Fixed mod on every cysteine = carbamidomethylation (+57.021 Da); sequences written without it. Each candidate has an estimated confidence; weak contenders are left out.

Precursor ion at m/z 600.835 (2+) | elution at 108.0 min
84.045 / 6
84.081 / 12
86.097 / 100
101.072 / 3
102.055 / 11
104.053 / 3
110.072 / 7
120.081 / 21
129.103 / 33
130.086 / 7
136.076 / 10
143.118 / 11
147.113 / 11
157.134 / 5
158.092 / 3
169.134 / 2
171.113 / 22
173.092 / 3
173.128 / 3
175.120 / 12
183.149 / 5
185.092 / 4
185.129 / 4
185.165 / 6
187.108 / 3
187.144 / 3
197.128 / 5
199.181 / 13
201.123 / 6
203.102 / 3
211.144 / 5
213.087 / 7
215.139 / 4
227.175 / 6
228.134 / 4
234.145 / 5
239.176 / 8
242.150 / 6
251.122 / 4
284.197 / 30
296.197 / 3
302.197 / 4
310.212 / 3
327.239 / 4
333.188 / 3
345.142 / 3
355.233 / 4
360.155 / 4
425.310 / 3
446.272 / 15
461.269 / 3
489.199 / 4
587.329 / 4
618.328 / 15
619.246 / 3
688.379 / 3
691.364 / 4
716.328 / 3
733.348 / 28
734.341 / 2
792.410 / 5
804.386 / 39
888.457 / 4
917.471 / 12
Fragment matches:
ion	m/z
imm(L/I)	86.097
a2+	143.118
int(LA-CO)	157.134
y1-NH3+	158.092
b2+	171.113
int(LS-CO)	173.128
y1+	175.120
int(LA)	185.129
int(LL-CO)	199.181
int(LS)	201.123
int(LL)	227.175
b3+	284.197
y3+	333.188
y4+	446.272
y6+	618.328
y7-NH3+	716.328
y7+	733.348
y8+	804.386
y9+	917.471
Plausible peptides:
1. GLLLAN[Deamidated]GDLSAR (99%)
Formula: C51H89N15O18; Calculated monoisotopic mass: 1199.6510 Da; Share of listed intensity explained: 56%; Source protein: Carboxypeptidase (CELE_Y16B4A.2, K8ESM2); Position in protein: 209-220; Organism: Caenorhabditis elegans; Residues the ladder does not order: G1-L2, G7-D8, S10-A11

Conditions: Species listed for the study: Caenorhabditis elegans and Homo sapiens. Digestion of the proteins employed trypsin. The measurements used Q Exactive HF as the mass spectrometer and HCD for fragmentation.